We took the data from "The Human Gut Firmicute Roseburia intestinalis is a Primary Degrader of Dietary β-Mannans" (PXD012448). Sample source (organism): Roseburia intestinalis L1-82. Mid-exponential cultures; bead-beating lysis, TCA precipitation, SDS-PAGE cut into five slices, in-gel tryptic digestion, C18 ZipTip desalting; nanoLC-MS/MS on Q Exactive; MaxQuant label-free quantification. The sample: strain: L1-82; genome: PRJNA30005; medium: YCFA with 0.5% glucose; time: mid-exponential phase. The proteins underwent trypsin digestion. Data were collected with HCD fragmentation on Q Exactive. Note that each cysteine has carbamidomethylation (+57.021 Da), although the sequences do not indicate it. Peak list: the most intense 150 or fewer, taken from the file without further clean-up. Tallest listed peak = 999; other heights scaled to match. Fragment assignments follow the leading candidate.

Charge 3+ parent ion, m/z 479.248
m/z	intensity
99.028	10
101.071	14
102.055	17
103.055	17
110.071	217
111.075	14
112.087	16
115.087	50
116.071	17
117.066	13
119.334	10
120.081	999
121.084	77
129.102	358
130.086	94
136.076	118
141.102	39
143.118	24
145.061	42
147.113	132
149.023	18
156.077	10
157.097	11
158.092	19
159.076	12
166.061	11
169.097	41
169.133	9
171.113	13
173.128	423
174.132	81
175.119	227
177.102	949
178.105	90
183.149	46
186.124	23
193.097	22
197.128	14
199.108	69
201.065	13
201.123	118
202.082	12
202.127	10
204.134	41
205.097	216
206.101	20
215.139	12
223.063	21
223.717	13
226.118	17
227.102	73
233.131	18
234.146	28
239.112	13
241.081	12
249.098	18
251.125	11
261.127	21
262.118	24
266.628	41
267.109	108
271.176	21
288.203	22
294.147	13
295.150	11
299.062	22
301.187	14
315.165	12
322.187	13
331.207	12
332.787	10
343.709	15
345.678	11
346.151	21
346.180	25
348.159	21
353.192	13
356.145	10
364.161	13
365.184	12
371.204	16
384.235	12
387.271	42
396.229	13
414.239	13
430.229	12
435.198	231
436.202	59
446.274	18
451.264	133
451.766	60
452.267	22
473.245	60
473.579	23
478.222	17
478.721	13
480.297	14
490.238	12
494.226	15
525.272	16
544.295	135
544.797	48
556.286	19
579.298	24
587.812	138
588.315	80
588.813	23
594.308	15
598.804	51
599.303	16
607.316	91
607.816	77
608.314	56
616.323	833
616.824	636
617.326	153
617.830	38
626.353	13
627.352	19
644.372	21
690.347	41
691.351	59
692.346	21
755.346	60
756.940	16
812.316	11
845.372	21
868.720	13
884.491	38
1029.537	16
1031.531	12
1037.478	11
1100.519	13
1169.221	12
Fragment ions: 175.119: y1, 288.203: y2, 387.271: y3, 644.372: y5, 451.264: y7++, 544.295: y9++, 587.812: y10++, 616.323: y11++, 205.097: b2, 262.118: b3, 158.092: y1-NH3, 271.176: y2-NH3, 627.352: y5-NH3, 884.491: y7-NH3, 579.298: y10-NH3++, 607.316: y11-H2O++, 177.102: a2, 473.245: precursor-H2O+++, 117.066: internal GS-CO, 145.061: internal GS, 202.082: internal GSG, 101.071: Q immonium, 102.055: E immonium, 112.087: R-NH3 immonium, 120.081: F immonium, 121.084: F immonium isotope, 178.105: a2 isotope, 206.101: b2 isotope, 451.766: y7++ isotope, 452.267: y7++ 2nd isotope, 473.579: precursor-H2O+++ isotope, 544.797: y9++ isotope, 588.315: y10++ isotope, 588.813: y10++ 2nd isotope, 607.816: y11-H2O++ isotope, 608.314: y11-H2O++ 2nd isotope, 616.824: y11++ isotope, 617.326: y11++ 2nd isotope, 617.830: y11++ 3rd isotope
Matches:
1. GFGSGETRQEVLR, 0.99
Mods: none | Calculated monoisotopic mass: 1434.7215 Da | Bonds covered: 8 of 12 | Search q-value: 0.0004 | Residues whose order the peaks leave open: G1-F2, G5-E6, T7-R8, Q9-E10